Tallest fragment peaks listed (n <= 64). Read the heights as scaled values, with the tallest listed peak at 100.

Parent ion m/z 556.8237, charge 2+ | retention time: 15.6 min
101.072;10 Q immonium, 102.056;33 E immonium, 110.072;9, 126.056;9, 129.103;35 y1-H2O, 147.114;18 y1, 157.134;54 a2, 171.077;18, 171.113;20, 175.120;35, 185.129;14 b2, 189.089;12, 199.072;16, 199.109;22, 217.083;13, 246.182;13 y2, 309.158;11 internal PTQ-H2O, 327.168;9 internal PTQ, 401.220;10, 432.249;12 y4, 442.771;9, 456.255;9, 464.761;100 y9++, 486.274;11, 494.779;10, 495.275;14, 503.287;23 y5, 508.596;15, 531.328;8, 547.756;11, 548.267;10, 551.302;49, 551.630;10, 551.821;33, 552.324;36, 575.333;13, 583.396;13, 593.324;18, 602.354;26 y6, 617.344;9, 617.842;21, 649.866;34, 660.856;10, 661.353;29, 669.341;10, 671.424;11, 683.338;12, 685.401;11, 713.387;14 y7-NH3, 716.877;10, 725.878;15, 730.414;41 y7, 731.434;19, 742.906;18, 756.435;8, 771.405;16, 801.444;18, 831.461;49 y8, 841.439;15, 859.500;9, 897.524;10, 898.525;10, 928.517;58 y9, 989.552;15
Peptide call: ALPTQVAGEVK [high]
Modified residues: none | Molecular formula: C49H85N13O16 | Precursor error: +8.2 ppm | Matched intensity: 41% | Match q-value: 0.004 | Organism: Acididesulfobacillus acetoxydans | Cleavage: one end was not made by the enzyme

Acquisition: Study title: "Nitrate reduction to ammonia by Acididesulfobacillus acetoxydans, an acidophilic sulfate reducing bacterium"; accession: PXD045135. The sample derives from Acididesulfobacillus acetoxydans. Sample details: strain: DSM 29876; material: cells; medium: anoxic basal medium with glycerol and yeast extract; time: mid-exponential phase; treatment: nitrate as electron acceptor (20 mM nitrate). The digest was prepared with trypsin. Spectra were recorded on Orbitrap Exploris 480 using HCD fragmentation.